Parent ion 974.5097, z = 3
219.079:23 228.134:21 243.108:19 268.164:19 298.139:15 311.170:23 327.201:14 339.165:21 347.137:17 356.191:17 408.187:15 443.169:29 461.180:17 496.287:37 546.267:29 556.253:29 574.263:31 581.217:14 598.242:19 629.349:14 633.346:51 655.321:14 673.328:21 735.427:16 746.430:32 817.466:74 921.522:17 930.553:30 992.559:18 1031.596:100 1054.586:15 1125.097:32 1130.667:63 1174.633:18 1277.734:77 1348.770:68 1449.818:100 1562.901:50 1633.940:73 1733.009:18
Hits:
1. SMQGGLVGNDETVALTAFVTIALHHGLAV - 99%
Modifications: none | Monoisotopic mass: 2920.5117 Da | Error: -1.5 ppm | Backbone bonds with an ion: 18 of 28 | Order not shown by the fragments: S1-M2, G8-T12, H25-V29
Annotation: {"219.079": "b2", "228.134": "internal-GGL", "243.108": "internal-QGG", "327.201": "internal-GGLV", "347.137": "b3", "356.191": "internal-QGGL", "443.169": "b5-H2O", "461.180": "b5", "496.287": "y5", "546.267": "a6", "556.253": "b6-H2O", "574.263": "b6", "633.346": "y6", "655.321": "b7-H2O", "673.328": "b7", "746.430": "y7", "817.466": "y8", "930.553": "y9", "1031.596": "y10", "1125.097": "y22++", "1130.667": "y11", "1174.633": "y23++", "1277.734": "y12", "1348.770": "y13", "1449.818": "y14", "1562.901": "y15", "1633.940": "y16", "1733.009": "y17"}

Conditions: The material is from Homo sapiens. Sample conditions: material: lung tissue; clinical group: adjacent non-malignant lung tissue; method: nanoLC-MS/MS, Q Exactive Plus, data-dependent, label-free. Tandem mass spectra were obtained by HCD.